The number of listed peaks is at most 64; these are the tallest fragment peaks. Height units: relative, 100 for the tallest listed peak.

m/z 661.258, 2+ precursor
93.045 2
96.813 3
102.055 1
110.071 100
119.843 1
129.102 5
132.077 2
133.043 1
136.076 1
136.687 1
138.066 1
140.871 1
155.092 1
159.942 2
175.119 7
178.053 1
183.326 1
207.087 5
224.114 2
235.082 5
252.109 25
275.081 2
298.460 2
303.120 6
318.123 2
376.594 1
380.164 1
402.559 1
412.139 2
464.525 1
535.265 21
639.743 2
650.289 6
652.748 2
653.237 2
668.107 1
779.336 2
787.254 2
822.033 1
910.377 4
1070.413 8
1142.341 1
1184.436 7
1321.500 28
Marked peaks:
imm(E)	102.055
imm(H)	110.071
imm(C(cam))	133.043
y1	175.119
a2	224.114
b2-NH3	235.082
b2	252.109
int(NC(cam))	275.081
y2-NH3	318.123
b3	412.139
y4	535.265
y5	650.289
precursor-NH3^2	652.748
y6	779.336
b6	787.254
y7	910.377
y8	1070.413
y9	1184.436
precursor	1321.500
Best candidate: HNC(cam)MEN(deam)SIC(cam)R
Assignment confidence: firm
PTMs: carbamidomethylation on C3, deamidation on N6 and carbamidomethylation on C9
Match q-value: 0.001
Protein: Protein kinase C-binding protein NELL2 (NELL2, Q99435)
Taxon: Homo sapiens
Observed mass: 1320.501 Da

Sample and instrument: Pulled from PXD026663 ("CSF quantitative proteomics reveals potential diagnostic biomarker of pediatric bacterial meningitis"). Species: Homo sapiens. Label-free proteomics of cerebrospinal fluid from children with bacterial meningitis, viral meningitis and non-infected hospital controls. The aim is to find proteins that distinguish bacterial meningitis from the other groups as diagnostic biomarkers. The sample: material: cerebrospinal fluid. Digestion: trypsin. The spectra were recorded on Q Exactive. The software merged each recognised isotope cluster into one peak at charge 1.